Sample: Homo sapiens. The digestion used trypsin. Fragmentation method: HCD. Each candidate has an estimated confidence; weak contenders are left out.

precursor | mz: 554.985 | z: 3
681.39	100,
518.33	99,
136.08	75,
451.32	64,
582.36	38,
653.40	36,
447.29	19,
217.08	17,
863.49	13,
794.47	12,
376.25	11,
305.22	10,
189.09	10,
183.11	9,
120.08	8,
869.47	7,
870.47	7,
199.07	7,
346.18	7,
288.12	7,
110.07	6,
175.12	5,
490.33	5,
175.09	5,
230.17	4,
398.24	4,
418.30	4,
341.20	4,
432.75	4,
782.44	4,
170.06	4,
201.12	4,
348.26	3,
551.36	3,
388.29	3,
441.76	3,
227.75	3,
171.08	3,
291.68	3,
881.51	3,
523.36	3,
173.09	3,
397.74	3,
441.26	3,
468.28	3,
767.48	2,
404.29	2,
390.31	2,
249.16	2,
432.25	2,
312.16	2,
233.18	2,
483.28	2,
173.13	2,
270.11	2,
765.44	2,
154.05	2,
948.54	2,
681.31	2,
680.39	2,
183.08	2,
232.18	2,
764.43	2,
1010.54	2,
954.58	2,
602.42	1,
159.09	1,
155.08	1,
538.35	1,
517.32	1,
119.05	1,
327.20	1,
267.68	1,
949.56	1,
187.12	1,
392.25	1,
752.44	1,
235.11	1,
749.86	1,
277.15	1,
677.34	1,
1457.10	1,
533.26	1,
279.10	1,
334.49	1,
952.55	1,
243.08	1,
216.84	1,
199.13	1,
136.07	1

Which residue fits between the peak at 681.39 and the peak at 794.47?
The gap amounts to 113.08; the matching residue is leucine or isoleucine (L/I) at residue mass 113.08.

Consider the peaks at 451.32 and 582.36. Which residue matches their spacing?
The spacing of 131.04 matches methionine (M), whose residue mass is 131.04.

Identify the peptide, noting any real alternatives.
* (tmtpro)-AAAYLSEAMK(tmtpro) [0.99]

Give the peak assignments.
y1 451.32; y2 582.36; y2++ 291.68; y3 653.40; y3++ 327.20; y4 782.44; y5 869.47; b1 376.25; b2 447.29; b3 518.33; b4 681.39; b5 794.47; b6 881.51; b7 1010.54; y4-H2O 764.43; b6-H2O 863.49; a1 348.26; a3 490.33; int(LS-CO) 173.13; int(LS-H2O) 183.11; int(SE-CO) 189.09; int(SE-H2O) 199.07; int(LS) 201.12; int(SE) 217.08; int(AY) 235.11; int(YL-CO) 249.16; int(SEA-H2O) 270.11; int(YL) 277.15; int(SEA) 288.12; immonium Y 136.08; cleaved tag 305.22; y5 isotope 870.47

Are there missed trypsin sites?
None present.

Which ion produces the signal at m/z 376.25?
The peak at m/z 376.25 is b1: the first residue (A), charge 1+.

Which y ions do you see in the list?
y1, y2, y3, y4 and y5.